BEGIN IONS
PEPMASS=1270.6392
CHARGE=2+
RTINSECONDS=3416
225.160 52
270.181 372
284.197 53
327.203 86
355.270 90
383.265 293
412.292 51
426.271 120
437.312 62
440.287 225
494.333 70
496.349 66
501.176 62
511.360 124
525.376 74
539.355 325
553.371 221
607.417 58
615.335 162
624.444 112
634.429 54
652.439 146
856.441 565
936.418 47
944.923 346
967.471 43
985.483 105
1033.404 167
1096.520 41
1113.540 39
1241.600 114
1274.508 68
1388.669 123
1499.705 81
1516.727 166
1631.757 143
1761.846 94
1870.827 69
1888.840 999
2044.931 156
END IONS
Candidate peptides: {"GLVIIGVPC[+57.0215]N[+0.9840]QFGAQEPGSPEEIK": "98%"}
Modified residues: carbamidomethylation on C9 and deamidation on N10
Mass error: +0.4 ppm
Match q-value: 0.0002
Taxon: Synechocystis sp.
What each peak is:
  270.181 b3
  284.197 IIG internal
  355.270 a4
  383.265 b4
  496.349 b5
  501.176 PC[+57.0215]N[+0.9840]Q internal
  525.376 a6
  553.371 b6
  615.335 y5
  624.444 a7
  634.429 b7-H2O
  652.439 b7
  856.441 y8
  936.418 y17-NH3(2+)
  944.923 y17(2+)
  967.471 y9-H2O
  985.483 y9
  1096.520 y10-NH3
  1113.540 y10
  1241.600 y12
  1388.669 y13
  1499.705 y14-NH3
  1516.727 y14
  1631.757 y15
  1870.827 y17-H2O
  1888.840 y17
  2044.931 y19

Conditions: The sample comes from Synechocystis sp. PCC 6803 substr. GT-I. Recorded for this sample: strain: PCC 6803 substrain GT-I; material: cells; medium: BG-11; setting: turbidostat photobioreactor, artificial day-night light regime, 7% CO2. Protease for the digest: trypsin. Fragmentation was carried out by HCD, with Q Exactive HF as the instrument.